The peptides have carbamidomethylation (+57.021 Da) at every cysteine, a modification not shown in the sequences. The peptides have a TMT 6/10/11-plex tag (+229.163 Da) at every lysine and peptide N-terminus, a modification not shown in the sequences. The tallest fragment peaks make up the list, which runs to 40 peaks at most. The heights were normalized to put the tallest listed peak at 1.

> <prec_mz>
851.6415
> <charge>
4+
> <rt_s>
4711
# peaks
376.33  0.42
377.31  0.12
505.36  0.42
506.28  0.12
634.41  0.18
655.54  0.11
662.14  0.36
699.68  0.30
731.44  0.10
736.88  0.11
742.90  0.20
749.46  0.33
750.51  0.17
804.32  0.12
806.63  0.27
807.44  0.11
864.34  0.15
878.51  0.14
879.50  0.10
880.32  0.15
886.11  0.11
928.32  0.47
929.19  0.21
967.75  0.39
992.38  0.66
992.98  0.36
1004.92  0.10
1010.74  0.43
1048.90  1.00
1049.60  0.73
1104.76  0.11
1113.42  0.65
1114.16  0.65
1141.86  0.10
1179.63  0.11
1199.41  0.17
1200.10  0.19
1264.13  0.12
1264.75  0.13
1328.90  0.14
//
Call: GENPFEIQDHSQDQQIEGDEEDEEK
Estimated probability: 99%
Not ruled out: none close
Molecular formula: C136[13C]8H217N35[15N]2O58 | Theoretical neutral mass: 3402.5377 Da | Mass error: -0.2 ppm | Intensity explained: 54% | Backbone bonds with an ion: 14 of 24 | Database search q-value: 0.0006 | Species: Homo sapiens | Measured neutral mass: 3402.537 Da | Residues whose order the peaks leave open: G1-H10, S11-Q12
Ion assignments:
- 376.33: y1+
- 377.31: y1+ M+1
- 505.36: y2+
- 506.28: y2+ M+1
- 634.41: y3+
- 731.44: y4-H2O+
- 749.46: y4+
- 750.51: y4+ M+1
- 806.63: b12++
- 864.34: b13++
- 878.51: y5+
- 879.50: y5+ M+1
- 928.32: b14++
- 992.38: b15++
- 1004.92: y15++
- 1048.90: b16++
- 1113.42: b17++
- 1141.86: b18++
- 1179.63: y8+
- 1199.41: b19++

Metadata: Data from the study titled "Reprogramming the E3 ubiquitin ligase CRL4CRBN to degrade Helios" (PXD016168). The sample was taken from Homo sapiens. The sample: run type: fraction series; strain: Jurkat; material: cells; health: T-cell acute lymphoblastic leukemia cell line; time: 4 hours; tmt channels: vehicle (DMSO) x3, ALV1 1 µM, ALV2 1 µM; fraction: 15. Digest: trypsin. Precursors were fragmented using CID; instrument: Orbitrap Fusion Lumos. Fragment masses are of low resolution, good to about 0.5 m/z.